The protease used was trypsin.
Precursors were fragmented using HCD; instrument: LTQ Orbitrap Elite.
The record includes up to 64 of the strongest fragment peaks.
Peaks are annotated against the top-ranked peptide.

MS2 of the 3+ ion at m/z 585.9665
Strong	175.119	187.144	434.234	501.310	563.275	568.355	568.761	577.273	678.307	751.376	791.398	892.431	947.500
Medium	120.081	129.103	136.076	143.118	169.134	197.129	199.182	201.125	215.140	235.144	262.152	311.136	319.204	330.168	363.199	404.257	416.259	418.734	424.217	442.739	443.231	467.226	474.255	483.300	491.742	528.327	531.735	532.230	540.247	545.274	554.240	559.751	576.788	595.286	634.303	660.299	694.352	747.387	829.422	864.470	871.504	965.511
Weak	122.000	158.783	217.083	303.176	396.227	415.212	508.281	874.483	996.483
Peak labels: 175.119 -> y1; 262.152 -> y2; 363.199 -> y3; 434.234 -> y4; 563.275 -> y5; 678.307 -> y6; 791.398 -> y7; 892.431 -> y8; 217.083 -> b2; 330.168 -> b3; 467.226 -> b4; 595.286 -> b6; 694.352 -> b7; 751.376 -> b8; 864.470 -> b9; 965.511 -> b10; 545.274 -> y5-H2O; 660.299 -> y6-H2O; 577.273 -> b6-H2O; 947.500 -> b10-H2O; 474.255 -> b10-H2O++; 187.144 -> internal-IT-CO; 197.129 -> internal-IT-H2O; 215.140 -> internal-IT
Top candidate: TDIHGAVGITLDEATSR (confidence 0.99)
Modifications: none | Chemical formula: C73H122N22O28 | Precursor error: -1.3 ppm | Share of listed intensity explained: 58% | Bond coverage: 14 of 16 | Precursor neutral mass: 1754.878 Da